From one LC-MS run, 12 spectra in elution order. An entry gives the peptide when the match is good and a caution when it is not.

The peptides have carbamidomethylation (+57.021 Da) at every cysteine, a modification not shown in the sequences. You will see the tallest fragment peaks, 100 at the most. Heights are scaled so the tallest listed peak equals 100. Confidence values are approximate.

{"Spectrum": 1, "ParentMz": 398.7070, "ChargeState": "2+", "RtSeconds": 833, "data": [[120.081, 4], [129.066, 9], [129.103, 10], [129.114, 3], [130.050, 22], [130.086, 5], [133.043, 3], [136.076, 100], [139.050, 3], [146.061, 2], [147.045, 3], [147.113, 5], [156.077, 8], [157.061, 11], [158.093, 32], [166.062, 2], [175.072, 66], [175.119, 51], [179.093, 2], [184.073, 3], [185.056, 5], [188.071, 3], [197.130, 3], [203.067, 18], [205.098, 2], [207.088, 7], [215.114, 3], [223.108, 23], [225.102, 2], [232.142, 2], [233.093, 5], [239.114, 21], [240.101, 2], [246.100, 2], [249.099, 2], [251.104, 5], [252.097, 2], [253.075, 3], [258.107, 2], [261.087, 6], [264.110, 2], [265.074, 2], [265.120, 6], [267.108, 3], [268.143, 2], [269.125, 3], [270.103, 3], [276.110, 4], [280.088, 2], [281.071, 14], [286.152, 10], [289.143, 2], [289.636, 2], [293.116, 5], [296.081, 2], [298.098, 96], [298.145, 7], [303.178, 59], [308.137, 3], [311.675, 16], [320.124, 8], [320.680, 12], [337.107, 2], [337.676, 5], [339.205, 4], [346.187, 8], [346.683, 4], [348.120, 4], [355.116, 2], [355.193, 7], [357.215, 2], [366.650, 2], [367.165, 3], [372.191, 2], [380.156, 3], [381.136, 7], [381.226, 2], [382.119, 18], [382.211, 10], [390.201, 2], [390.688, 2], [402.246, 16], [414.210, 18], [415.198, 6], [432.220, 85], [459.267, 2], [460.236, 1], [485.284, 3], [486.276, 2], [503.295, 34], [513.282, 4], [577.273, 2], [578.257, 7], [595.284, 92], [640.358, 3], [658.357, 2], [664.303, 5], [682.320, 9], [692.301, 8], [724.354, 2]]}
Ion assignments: no ion series assigned
Candidate: no confident match

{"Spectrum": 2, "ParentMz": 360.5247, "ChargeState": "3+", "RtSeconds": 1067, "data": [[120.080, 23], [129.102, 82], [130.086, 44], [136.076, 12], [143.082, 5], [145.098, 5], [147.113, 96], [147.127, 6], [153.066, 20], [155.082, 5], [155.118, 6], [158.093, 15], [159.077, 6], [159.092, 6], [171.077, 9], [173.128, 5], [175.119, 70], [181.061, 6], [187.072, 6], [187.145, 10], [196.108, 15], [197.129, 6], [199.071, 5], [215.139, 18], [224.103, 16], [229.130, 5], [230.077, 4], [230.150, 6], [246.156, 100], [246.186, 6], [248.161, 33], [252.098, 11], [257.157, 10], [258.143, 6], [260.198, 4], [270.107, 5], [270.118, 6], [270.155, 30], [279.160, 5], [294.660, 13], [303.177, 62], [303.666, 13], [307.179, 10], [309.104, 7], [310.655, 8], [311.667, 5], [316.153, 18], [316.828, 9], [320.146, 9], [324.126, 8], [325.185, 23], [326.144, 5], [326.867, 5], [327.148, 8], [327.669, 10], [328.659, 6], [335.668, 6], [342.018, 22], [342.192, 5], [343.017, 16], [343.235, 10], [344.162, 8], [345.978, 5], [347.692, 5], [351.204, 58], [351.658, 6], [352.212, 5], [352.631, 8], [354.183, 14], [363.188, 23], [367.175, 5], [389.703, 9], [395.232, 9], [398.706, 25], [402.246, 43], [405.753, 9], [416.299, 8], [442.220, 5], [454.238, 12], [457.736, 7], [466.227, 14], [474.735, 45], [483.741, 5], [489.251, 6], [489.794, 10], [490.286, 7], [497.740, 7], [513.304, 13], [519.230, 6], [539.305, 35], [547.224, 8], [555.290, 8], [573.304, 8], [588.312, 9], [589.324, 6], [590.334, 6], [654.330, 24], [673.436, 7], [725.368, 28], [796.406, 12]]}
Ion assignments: no ion series assigned
Candidate: unassigned

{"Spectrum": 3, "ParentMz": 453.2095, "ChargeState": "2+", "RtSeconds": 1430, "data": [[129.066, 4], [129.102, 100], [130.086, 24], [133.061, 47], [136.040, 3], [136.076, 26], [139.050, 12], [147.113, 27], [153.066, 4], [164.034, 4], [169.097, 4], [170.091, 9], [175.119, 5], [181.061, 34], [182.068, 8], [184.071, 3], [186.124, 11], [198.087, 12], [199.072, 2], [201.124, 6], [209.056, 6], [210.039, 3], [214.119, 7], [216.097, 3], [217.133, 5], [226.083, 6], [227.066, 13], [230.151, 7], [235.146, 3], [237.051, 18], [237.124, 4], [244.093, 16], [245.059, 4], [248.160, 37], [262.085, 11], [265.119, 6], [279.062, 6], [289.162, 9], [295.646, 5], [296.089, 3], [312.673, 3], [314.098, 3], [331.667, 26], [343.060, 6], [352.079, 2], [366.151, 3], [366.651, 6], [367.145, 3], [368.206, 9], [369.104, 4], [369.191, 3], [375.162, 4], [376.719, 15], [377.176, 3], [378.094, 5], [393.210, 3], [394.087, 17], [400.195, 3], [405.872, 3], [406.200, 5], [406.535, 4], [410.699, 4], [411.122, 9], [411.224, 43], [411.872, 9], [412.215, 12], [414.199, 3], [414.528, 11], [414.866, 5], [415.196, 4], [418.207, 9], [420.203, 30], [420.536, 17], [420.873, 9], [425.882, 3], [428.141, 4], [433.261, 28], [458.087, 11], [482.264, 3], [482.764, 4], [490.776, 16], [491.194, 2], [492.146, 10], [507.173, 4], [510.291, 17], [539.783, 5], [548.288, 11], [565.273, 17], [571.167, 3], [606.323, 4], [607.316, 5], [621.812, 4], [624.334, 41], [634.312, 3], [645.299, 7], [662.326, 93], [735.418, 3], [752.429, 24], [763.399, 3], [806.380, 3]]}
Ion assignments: 175.12 y1 +R; 289.16 y2 +N; 418.21 y3 +E; 565.27 y4 +F; 662.33 y5 +P; 331.67 y5^2+; 244.09 b2 +DQ; 400.20 y3-18; 645.30 y5-17; 226.08 b2-18; 227.07 b2-17; 216.10 a2
Candidate: DQPFENR
ID confidence: 80%
Further peaks fit a co-eluting peptide: NM(+15.99)DDIKNVYTK, charge 3, m/z 452.89; its peaks: 147.11 y1; 248.16 y2; 262.09 b2; 411.22 y3; 510.29 y4; 624.33 y5; 752.43 y6

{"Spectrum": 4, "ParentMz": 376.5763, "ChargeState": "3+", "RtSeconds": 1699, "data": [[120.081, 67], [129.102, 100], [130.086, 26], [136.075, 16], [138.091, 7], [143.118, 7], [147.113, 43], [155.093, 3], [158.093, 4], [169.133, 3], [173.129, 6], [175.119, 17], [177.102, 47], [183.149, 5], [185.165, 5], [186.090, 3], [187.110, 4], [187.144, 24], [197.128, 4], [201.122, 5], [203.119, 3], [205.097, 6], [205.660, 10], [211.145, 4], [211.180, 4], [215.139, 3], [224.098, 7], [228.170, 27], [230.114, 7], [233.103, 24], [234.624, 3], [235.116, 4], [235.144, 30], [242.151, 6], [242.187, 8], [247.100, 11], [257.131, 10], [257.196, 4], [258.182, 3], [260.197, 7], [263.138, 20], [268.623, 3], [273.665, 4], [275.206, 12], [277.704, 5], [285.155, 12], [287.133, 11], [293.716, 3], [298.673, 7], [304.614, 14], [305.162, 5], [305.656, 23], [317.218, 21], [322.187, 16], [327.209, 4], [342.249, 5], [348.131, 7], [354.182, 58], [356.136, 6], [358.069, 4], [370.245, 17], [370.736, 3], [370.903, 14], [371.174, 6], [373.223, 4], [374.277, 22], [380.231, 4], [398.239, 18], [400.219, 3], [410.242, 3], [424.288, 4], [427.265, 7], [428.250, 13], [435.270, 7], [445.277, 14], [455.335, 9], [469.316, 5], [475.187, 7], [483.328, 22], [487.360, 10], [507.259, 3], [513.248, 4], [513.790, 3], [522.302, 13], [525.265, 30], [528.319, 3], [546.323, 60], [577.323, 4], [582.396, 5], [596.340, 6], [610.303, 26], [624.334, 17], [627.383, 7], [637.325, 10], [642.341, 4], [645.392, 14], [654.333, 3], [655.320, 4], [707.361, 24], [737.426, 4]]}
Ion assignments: 147.11 y1 +K; 275.21 y2 +K; 374.28 y3 +V; 546.32 y5 +GD; 273.67 y5^2+; 228.17 b2 +VK; 469.32 b4 +QL; 582.40 b5 +L; 129.10 y1-18; 130.09 y1-17; 257.20 y2-18; 258.18 y2-17; 528.32 y5-18; 211.15 b2-17; 370.90 p-17^3+
Candidate: VKQLLGDVKK
ID confidence: 80%

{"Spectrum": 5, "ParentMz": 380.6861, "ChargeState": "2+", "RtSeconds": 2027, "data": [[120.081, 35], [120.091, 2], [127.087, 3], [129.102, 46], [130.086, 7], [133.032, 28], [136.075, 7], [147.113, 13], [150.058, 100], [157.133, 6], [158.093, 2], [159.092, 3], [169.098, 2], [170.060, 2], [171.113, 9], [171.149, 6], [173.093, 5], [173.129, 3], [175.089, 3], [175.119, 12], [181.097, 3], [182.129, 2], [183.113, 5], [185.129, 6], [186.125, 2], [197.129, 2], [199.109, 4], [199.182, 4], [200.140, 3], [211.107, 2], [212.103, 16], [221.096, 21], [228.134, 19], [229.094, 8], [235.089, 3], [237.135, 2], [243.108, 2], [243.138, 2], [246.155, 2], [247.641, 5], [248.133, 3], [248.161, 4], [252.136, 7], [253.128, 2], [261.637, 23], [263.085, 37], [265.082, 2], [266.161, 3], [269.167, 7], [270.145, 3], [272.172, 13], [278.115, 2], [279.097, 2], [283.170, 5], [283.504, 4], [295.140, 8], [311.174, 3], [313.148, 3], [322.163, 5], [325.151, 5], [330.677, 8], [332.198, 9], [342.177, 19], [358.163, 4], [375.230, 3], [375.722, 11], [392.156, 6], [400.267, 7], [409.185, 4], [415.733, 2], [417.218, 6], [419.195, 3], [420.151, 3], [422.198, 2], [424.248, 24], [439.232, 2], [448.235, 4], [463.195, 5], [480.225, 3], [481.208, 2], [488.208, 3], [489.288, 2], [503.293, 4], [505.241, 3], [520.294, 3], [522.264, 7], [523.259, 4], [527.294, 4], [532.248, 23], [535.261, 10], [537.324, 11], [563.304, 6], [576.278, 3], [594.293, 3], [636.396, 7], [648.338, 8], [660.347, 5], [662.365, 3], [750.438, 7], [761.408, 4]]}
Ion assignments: 150.06 y1 +M; 221.10 y2 +A; 419.20 y4 +PT; 228.13 b2 +IN; 342.18 b3 +N; 439.23 b4 +P; 211.11 b2-17; 325.15 b3-17; 522.26 b5-18; 594.29 b6-17; 200.14 a2; 252.14 int(PTA-18); 270.15 int(PTA); 295.14 int(NPT-18); 313.15 int(NPT)
Candidate: INNPTAM
ID confidence: 60%

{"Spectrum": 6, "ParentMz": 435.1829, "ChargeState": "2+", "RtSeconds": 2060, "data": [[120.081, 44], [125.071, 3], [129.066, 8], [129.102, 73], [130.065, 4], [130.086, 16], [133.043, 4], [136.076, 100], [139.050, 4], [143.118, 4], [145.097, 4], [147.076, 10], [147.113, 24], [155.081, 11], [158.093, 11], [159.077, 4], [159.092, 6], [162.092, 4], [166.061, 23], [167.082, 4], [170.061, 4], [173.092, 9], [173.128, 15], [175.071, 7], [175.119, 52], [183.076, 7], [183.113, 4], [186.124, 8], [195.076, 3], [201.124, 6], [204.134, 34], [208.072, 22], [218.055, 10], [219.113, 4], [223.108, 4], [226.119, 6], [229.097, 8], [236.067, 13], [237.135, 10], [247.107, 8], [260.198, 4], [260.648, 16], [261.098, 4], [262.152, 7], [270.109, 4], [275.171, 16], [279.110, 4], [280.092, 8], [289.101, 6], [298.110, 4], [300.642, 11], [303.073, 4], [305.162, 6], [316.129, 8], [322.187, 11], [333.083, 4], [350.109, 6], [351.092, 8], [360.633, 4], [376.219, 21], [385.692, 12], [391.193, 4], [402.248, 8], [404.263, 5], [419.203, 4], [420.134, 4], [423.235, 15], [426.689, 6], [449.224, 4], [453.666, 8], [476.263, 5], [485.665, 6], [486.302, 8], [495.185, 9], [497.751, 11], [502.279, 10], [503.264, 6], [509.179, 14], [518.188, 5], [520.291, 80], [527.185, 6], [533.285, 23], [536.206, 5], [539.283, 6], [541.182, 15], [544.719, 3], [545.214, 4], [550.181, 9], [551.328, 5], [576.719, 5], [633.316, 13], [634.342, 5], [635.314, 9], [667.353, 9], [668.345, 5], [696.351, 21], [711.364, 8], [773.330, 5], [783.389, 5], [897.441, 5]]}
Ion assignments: no ion series assigned
Candidate: no confident match

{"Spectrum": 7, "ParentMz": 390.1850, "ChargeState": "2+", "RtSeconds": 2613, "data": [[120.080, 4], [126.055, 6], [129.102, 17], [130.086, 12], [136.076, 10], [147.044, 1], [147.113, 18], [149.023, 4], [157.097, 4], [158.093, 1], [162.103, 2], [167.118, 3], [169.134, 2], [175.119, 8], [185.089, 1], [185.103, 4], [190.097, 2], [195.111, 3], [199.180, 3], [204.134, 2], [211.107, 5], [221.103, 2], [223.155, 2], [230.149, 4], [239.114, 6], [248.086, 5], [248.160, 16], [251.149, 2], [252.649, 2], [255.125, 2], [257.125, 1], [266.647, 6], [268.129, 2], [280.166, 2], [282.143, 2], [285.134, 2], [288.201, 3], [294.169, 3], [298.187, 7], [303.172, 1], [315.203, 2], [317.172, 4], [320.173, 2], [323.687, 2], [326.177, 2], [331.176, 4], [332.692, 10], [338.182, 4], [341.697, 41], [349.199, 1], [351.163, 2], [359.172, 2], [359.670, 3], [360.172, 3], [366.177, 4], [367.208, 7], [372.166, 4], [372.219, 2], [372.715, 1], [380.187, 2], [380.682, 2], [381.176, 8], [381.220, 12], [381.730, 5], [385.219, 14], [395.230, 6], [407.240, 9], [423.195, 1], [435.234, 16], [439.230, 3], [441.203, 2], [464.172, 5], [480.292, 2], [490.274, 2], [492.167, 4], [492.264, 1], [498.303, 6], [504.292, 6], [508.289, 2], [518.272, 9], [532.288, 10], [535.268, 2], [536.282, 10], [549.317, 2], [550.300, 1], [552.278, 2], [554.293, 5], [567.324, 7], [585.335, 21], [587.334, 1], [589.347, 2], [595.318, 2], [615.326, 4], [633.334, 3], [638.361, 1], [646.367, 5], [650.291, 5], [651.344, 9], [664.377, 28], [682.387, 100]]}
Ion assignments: no ion series assigned
Candidate: no reliable match

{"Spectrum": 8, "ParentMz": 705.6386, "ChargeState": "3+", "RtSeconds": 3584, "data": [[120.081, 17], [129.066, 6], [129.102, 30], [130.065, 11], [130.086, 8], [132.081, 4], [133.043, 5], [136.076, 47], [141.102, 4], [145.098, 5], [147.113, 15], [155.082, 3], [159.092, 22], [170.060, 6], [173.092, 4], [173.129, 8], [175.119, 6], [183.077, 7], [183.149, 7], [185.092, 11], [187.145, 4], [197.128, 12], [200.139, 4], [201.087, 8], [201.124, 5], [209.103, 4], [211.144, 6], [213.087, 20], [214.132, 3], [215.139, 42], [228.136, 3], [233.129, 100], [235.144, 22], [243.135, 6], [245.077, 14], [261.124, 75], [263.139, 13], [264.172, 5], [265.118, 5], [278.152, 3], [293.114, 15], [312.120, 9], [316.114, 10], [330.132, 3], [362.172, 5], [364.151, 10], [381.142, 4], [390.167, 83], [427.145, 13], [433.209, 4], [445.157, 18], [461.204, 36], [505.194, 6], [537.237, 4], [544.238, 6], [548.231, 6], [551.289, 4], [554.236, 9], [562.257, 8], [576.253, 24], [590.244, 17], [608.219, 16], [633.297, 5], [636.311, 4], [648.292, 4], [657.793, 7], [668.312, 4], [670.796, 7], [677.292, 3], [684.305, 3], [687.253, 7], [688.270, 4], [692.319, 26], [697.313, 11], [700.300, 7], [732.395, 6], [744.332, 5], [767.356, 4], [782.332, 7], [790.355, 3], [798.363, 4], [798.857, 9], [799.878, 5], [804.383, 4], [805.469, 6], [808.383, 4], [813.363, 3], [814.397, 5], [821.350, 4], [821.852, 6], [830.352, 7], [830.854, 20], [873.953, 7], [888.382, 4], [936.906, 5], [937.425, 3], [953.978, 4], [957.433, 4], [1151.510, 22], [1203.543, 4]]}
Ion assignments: no ion series assigned
Candidate: not identified

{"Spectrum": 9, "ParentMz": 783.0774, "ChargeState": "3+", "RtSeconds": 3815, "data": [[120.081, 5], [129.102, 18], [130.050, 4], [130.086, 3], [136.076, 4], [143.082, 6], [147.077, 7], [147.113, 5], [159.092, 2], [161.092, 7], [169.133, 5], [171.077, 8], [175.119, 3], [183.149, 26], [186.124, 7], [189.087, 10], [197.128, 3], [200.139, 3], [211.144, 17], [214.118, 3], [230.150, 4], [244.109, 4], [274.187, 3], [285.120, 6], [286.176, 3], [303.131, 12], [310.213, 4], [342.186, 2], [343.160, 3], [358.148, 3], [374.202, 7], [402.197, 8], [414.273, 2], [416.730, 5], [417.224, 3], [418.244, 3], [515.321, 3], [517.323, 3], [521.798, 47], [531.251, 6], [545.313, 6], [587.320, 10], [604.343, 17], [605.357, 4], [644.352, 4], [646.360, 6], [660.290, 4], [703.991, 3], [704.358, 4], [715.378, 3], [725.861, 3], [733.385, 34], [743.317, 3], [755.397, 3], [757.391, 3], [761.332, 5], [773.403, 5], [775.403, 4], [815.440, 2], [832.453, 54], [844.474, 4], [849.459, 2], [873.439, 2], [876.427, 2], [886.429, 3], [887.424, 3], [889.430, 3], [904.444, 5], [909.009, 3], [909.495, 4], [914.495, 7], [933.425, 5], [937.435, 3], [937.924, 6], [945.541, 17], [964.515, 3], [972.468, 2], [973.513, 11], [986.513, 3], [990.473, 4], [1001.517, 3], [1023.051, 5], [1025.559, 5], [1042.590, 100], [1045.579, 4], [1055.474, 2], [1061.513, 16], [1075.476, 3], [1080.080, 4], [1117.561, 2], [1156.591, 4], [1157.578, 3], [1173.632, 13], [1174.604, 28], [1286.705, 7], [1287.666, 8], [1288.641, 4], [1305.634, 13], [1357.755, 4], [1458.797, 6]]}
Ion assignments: no ion series assigned
Candidate: no peptide assigned

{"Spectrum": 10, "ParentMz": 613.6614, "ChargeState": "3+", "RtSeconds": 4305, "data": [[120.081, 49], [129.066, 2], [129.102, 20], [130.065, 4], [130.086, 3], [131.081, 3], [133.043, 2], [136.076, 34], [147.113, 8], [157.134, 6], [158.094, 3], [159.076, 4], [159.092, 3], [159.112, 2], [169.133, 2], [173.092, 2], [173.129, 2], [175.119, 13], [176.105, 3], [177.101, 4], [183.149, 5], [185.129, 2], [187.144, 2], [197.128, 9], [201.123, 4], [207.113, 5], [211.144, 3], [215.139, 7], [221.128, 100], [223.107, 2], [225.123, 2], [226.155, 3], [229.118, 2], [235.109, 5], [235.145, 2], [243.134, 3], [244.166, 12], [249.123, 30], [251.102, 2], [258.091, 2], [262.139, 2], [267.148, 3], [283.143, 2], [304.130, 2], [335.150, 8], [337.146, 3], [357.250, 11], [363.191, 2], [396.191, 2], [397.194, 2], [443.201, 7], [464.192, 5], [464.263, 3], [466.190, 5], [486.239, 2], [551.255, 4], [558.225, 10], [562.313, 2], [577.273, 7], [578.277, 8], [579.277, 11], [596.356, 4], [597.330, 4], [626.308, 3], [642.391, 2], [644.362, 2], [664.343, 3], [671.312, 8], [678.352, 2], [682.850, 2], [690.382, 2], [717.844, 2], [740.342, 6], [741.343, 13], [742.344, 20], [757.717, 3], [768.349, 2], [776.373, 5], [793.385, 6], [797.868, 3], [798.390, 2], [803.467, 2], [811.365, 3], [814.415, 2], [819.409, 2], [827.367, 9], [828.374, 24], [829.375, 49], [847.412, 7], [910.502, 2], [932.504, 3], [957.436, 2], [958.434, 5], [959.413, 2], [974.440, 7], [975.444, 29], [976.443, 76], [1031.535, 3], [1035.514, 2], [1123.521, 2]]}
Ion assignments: no ion series assigned
Candidate: no confident match

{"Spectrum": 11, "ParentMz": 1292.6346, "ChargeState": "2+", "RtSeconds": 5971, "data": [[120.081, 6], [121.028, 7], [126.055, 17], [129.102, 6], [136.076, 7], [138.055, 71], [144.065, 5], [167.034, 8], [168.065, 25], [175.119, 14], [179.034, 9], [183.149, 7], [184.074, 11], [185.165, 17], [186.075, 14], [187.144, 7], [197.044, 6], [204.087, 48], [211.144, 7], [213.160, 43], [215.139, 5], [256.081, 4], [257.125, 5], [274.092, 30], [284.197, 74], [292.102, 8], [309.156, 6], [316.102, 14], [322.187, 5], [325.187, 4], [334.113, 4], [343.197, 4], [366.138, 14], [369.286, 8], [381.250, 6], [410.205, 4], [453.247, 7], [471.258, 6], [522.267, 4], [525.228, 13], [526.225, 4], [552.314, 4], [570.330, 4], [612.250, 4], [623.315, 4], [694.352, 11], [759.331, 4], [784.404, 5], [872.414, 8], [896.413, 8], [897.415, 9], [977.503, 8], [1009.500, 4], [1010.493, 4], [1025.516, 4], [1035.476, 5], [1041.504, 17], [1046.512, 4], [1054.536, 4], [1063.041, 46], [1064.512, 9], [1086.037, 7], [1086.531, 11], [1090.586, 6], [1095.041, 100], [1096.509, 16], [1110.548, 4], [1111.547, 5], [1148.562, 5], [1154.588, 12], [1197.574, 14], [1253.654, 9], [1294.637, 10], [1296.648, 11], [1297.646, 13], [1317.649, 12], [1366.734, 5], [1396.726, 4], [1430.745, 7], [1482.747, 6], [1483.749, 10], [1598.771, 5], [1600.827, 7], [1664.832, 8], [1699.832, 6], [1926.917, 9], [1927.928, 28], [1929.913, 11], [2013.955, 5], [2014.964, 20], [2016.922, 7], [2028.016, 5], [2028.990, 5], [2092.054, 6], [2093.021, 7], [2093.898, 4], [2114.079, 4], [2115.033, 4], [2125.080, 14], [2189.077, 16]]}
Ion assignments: no ion series assigned
Candidate: no peptide assigned

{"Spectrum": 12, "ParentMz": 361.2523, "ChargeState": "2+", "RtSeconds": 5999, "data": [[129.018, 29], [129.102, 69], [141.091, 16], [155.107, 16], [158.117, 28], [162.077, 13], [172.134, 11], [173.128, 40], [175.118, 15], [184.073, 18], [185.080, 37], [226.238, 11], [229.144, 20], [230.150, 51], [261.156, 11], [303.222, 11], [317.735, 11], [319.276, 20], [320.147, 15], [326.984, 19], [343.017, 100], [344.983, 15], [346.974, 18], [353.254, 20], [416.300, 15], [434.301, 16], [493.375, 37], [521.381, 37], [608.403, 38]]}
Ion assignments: no ion series assigned
Candidate: unidentified

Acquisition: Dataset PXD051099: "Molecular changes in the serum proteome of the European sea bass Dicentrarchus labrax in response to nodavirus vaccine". The sample was prepared from Dicentrarchus labrax. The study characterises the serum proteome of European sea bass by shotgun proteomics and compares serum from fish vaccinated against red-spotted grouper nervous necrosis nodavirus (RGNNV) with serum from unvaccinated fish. Conditions of this sample: material: blood serum. The peptides come from proteins digested with trypsin. Instrument = Orbitrap Exploris 480.